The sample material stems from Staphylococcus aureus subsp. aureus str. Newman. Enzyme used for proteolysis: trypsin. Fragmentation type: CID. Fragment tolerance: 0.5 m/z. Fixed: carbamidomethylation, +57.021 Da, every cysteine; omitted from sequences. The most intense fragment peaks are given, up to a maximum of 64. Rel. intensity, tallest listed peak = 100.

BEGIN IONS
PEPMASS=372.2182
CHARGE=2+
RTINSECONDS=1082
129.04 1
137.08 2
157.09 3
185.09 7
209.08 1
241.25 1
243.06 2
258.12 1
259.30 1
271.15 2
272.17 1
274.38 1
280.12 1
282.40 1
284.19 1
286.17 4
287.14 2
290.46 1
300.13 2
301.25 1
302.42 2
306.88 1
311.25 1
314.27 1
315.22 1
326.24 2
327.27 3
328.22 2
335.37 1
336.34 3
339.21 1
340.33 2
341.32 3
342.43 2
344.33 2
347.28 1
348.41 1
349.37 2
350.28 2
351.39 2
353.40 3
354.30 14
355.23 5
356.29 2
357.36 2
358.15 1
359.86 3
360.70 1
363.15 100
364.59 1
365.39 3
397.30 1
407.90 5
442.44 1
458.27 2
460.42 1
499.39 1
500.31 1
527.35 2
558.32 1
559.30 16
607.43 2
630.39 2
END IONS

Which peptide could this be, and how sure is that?
LATSSVR(+10.01)
Estimated confidence: fairly high

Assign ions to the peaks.
ion	m/z
b3	286.17
y3-NH3	354.30
a2	157.09
y5 or b6	559.30
precursor-H2O 2+	363.15

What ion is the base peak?
What appears at m/z 363.15 is precursor-H2O 2+, namely the whole peptide after loss of water.

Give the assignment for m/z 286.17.
The ion b3 accounts for m/z 286.17: the first 3 residues (LAT), charge 1+.